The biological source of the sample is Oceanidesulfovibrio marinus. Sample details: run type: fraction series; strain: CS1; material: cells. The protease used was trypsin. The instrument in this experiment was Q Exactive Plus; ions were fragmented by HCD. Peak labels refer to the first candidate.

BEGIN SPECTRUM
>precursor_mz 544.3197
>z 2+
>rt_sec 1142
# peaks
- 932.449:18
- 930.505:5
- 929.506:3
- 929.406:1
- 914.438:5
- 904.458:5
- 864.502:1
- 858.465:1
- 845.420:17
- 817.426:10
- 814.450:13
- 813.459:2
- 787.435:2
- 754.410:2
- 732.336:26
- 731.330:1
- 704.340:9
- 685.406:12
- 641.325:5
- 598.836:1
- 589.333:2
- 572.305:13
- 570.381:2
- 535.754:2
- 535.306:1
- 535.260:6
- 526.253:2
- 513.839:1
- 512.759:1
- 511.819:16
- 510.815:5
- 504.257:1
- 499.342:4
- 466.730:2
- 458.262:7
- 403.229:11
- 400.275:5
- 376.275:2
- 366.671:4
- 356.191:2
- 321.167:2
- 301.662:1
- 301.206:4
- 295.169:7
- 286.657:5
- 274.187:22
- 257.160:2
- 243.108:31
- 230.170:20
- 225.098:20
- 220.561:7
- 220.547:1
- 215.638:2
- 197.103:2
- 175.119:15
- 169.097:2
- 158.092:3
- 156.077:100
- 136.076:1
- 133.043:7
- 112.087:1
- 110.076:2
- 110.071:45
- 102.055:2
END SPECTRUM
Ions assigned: 175.119: y1 +R; 274.187: y2 +V; 403.229: y3 +E; 787.435: y7; 301.206: b1 +[+229.1629]-A; 400.275: b2 +V; 499.342: b3 +V; 570.381: b4 +A; 685.406: b5 +D; 814.450: b6 +E; 158.092: y1-NH3; 257.160: y2-NH3; 102.055: immonium E; 112.087: immonium R-NH3; 230.170: intact tag
Possible sequences:
* [+229.1629]-AVVADEVR	99%
Mods: a TMT 6/10/11-plex tag on the N-terminus | Error: +1.1 ppm | Intensity explained: 22% | Backbone bonds with an ion: 7 of 7 | Order not shown by the fragments: none